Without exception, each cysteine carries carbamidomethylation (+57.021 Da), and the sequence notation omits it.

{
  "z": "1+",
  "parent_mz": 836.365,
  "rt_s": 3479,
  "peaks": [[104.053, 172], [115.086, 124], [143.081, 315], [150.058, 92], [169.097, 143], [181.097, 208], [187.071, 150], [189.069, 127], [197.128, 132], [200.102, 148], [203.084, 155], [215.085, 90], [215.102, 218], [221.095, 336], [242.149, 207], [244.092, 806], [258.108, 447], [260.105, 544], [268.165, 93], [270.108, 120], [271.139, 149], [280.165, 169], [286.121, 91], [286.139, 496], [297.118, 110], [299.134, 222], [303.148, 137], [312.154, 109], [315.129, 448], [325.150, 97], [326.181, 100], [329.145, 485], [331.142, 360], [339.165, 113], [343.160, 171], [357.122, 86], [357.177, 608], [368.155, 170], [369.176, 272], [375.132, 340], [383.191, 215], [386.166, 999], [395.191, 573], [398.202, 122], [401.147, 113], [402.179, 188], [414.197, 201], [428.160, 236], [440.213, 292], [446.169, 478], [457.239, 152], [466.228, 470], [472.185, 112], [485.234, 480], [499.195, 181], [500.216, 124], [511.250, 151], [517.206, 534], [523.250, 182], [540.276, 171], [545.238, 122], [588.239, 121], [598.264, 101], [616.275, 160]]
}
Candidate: AAVDAGMAM
Match confidence: tentative, 50%
Next best: AVDAGMAMA (tentative, 50%)
Different peptides fit this precursor.
Measured neutral mass: 835.358 Da
Peak assignments, taking the likeliest candidate: 104.053 (M immonium), 115.086 (a2), 143.081 (b2), 150.058 (y1), 203.084 (y2-H2O), 221.095 (y2), 242.149 (b3), 339.165 (b4-H2O), 357.177 (b4), 457.239 (a6), 485.234 (b6), 598.264 (b7-H2O), 616.275 (b7)

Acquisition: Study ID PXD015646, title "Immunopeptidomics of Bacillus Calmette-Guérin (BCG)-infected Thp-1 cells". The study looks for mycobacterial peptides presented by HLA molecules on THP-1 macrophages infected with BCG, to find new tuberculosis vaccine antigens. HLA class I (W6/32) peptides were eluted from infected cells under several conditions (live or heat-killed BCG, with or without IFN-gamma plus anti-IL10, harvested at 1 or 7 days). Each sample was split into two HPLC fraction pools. Conditions of this sample: organism: Homo sapiens infected with Mycobacterium bovis BCG; strain: THP-1; material: macrophage-like cells (PMA-differentiated); treatment: infection with BCG-GFP; extract: HLA class I-bound peptides (W6/32 immunoprecipitation); fraction: pooled odd HPLC fractions. No protease step here; the peptides were measured undigested. Run on Orbitrap Fusion Lumos.